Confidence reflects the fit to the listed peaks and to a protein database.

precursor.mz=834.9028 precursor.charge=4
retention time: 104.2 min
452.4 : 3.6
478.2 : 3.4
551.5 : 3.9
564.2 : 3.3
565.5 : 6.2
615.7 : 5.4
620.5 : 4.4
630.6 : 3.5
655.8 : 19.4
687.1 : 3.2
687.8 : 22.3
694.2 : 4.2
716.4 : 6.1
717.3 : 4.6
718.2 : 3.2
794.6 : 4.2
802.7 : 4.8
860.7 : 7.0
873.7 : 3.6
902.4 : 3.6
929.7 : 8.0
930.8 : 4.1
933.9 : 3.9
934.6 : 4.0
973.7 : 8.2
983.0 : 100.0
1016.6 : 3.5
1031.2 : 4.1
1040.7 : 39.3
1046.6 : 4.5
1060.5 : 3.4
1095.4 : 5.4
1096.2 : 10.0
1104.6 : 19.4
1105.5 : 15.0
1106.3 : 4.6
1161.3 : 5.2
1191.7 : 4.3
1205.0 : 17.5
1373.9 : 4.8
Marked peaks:
716.4: y6
902.4: y7
1060.5: y9
933.9: y15 2+
1104.6: y18 2+
1161.3: y19 2+
1205.0: y20 2+
620.5: b5
929.7: b8
1016.6: b9
565.5: b10 2+
1373.9: b12
1096.2: y18-NH3 2+
687.8: b12 2+ or y17-H2O 3+
973.7: y16-H2O 2+ or y8
930.8: b8 M+1
Top hit: LSKKYPIVSIEDPFDQDDWSAWTHMKAE
Confidence in the match: 99%
Elemental formula: C152H222N36O47S | Theoretical neutral mass: 3335.5809 Da | Precursor error: +0.4 ppm | Share of listed intensity explained: 34% | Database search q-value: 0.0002 | Organism: Schizosaccharomyces pombe | Measured neutral mass: 3335.582 Da | Residues the ladder does not order: L1-Y5, P6-V8, E11-D12, F14-W19, S20-A21, T23-E28

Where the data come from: Derived from Schizosaccharomyces pombe OY26. Conditions of this sample: strain: oy26; material: whole cell lysate; extract: in-gel digest with GluC. Protein cleavage by Glu-C. Fragmentation by CID; spectra measured on LTQ Orbitrap Elite. Fragment masses are of low resolution, good to about 0.5 m/z.